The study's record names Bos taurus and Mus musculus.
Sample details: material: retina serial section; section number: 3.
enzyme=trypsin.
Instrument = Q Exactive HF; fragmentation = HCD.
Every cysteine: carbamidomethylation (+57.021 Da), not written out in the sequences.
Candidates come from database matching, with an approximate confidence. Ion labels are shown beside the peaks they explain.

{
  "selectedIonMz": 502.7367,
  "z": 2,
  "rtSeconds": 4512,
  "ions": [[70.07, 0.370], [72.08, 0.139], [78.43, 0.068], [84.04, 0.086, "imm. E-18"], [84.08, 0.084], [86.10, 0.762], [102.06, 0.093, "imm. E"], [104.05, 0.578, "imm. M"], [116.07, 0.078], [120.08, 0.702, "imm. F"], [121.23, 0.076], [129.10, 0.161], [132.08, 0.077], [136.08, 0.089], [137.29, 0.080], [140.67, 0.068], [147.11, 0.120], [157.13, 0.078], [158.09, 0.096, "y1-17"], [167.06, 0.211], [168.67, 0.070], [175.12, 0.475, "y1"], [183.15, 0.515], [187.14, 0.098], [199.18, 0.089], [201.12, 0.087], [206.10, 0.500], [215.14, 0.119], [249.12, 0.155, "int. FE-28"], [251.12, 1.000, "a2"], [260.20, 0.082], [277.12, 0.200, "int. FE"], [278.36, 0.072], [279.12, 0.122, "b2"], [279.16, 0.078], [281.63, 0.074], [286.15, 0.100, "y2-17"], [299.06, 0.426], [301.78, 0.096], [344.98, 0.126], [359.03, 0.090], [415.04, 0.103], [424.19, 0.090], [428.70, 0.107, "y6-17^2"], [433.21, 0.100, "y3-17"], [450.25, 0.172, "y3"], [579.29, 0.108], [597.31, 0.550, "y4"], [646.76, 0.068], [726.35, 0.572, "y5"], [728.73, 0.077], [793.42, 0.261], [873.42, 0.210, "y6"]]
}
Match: MFEFFQR (0.99)
Modified residues: none; Precursor error: +0.3 ppm; Observed mass: 1003.459 Da; Order not shown by the fragments: F5-Q6